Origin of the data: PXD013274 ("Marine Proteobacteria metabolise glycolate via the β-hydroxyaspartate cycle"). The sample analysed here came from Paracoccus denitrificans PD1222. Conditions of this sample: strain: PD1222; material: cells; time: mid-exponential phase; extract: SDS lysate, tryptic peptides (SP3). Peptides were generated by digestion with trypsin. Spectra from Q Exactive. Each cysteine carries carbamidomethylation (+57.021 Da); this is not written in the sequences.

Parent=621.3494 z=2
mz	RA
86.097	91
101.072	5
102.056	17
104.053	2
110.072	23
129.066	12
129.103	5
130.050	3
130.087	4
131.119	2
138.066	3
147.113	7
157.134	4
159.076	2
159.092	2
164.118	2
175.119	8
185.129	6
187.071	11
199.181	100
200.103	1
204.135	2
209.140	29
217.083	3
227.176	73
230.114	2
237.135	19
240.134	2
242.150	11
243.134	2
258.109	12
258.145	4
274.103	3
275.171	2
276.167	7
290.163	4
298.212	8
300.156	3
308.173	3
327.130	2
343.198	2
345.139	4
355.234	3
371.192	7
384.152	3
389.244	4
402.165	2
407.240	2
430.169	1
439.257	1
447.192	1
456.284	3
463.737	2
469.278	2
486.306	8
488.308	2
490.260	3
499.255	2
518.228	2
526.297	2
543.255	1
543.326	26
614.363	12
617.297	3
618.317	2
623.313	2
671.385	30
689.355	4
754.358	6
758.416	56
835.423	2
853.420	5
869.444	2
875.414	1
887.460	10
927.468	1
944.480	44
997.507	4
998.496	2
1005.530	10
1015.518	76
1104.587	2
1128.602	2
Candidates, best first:
- LLAGESGAGPITR [0.90]
PTMs: none | Precursor error: +5.4 ppm | Matched intensity: 78%
Matched peaks:
86.097  imm. L/I
101.072  internal AG-CO
102.056  imm. E
129.066  internal AG
157.134  internal LA-CO
159.076  internal GE-CO
175.119  y1
185.129  internal LA
187.071  internal GE
199.181  a2
217.083  internal ES
227.176  b2
242.150  internal LAG
258.109  internal AGE
274.103  internal GES
276.167  y2
298.212  b3
345.139  internal AGES
355.234  b4
371.192  internal LAGE
463.737  y10-H2O 2+
469.278  y4-NH3
486.306  y4
499.255  y11-H2O 2+
526.297  y5-NH3
543.326  y5
614.363  y6
671.385  y7
758.416  y8
869.444  y9-H2O
887.460  y9
944.480  y10
997.507  y11-H2O
998.496  y11-NH3
1015.518  y11
1128.602  y12
Likely also present: HVAVSEMVIEK [z=2] - y1 147.113, b2 237.135, b3 308.173, b4 407.240, y4 488.308, b6 623.313, b7 754.358, y7 835.423, b8 853.420, y9 1005.530